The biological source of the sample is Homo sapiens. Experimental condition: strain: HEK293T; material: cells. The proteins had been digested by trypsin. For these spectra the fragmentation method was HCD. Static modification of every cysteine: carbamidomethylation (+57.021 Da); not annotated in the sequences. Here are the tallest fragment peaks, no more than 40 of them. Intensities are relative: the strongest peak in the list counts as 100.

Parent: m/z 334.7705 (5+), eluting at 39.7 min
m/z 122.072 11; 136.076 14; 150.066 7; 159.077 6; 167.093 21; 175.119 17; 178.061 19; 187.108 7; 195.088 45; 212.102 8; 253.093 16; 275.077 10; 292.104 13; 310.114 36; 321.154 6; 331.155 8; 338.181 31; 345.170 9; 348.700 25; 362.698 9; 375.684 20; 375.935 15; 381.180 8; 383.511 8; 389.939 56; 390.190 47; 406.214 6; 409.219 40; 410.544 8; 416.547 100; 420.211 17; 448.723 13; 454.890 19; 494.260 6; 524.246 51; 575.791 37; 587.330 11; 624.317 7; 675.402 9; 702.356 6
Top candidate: LGHDPYRLGHDAYR, 99%
Modifications: none
Error: +2.4 ppm
Backbone bonds with an ion: 10 of 13
From protein: Protein SON (SON, P18583)
Location: 930-943
Protein's organism: Homo sapiens
Measured neutral mass: 1668.816 Da
Annotation:
m/z 122.072 11 unknown; 136.076 14 immonium Y; 150.066 7 unknown; 159.077 6 unknown; 167.093 21 int GH-CO; 175.119 17 y1; 178.061 19 unknown; 187.108 7 unknown; 195.088 45 int GH; 212.102 8 b4²⁺; 253.093 16 int HD; 275.077 10 unknown; 292.104 13 unknown; 310.114 36 int GHD; 321.154 6 y2-NH3; 331.155 8 y5²⁺; 338.181 31 y2; 345.170 9 unknown; 348.700 25 unknown; 362.698 9 unknown; 375.684 20 unknown; 375.935 15 unknown; 381.180 8 unknown; 383.511 8 unknown; 389.939 56 unknown; 390.190 47 unknown; 406.214 6 unknown; 409.219 40 y3; 410.544 8 unknown; 416.547 100 y10³⁺; 420.211 17 b7²⁺; 448.723 13 unknown; 454.890 19 y11³⁺; 494.260 6 y8²⁺; 524.246 51 y4; 575.791 37 y9²⁺; 587.330 11 int PYRLG; 624.317 7 y10²⁺; 675.402 9 unknown; 702.356 6 unknown